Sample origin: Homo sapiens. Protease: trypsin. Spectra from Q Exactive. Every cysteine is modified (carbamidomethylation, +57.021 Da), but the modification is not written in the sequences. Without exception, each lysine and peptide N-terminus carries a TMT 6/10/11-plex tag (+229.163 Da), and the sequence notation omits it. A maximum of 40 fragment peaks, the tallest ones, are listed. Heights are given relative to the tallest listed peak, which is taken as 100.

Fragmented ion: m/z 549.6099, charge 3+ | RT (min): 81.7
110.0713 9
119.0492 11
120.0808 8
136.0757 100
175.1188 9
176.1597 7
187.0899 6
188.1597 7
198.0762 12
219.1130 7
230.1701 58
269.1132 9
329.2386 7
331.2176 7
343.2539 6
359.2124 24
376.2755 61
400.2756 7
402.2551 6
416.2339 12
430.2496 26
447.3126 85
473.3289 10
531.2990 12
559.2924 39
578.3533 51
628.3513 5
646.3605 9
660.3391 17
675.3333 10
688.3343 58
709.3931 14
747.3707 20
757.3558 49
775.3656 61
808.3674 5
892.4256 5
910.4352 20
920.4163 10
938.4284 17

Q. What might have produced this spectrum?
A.
#1 EAEESYMMAK [99%]

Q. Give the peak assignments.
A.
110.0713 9 n/a
119.0492 11 n/a
120.0808 8 n/a
136.0757 100 imm(Y)
175.1188 9 n/a
176.1597 7 n/a
187.0899 6 n/a
188.1597 7 n/a
198.0762 12 n/a
219.1130 7 n/a
230.1701 58 tag ion
269.1132 9 n/a
329.2386 7 n/a
331.2176 7 a1
343.2539 6 n/a
359.2124 24 b1
376.2755 61 y1
400.2756 7 n/a
402.2551 6 a2
416.2339 12 n/a
430.2496 26 b2
447.3126 85 y2
473.3289 10 n/a
531.2990 12 a3
559.2924 39 b3
578.3533 51 y3
628.3513 5 n/a
646.3605 9 n/a
660.3391 17 a4
675.3333 10 n/a
688.3343 58 b4
709.3931 14 y4
747.3707 20 a5
757.3558 49 b5-H2O
775.3656 61 b5
808.3674 5 n/a
892.4256 5 n/a
910.4352 20 a6
920.4163 10 b6-H2O
938.4284 17 b6